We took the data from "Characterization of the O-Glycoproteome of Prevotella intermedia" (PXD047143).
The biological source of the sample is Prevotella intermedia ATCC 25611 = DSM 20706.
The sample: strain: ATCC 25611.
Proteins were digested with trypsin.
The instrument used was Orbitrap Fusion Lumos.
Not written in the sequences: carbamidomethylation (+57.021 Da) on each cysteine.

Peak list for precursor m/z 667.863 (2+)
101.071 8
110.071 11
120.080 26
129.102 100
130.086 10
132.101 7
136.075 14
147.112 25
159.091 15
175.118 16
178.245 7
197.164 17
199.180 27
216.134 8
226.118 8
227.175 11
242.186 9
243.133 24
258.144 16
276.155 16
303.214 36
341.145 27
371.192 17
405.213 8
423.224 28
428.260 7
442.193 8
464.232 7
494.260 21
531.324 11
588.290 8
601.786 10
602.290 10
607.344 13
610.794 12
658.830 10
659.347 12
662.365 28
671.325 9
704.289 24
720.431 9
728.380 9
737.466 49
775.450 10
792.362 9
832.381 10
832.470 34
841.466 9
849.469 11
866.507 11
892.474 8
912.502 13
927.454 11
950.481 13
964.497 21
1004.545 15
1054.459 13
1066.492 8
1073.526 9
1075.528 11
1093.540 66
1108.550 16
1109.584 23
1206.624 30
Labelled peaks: y1 (147.112), y2 (276.155), y3 (423.224), y4 (494.260), y5 (607.344), y6 (720.431), y7 (849.469), y8 (964.497), y9 (1093.540), y10 (1206.624), b2 (242.186), b6 (728.380), b7 (841.466), b8 (912.502), y1-H2O (129.102), y1-NH3 (130.086), y2-H2O (258.144), y3-H2O (405.213), y9-H2O (1075.528), p-NH3 2+ (659.347), Imm-F (120.080)
Peptide call: KIEN[Deamidated]ELLAFEK
Estimated probability: 0.99
Alternatives: nothing close
Mods: deamidation on N4 | Monoisotopic mass: 1333.7129 Da | Bond coverage: 10 of 10 | Residues the ladder does not order: none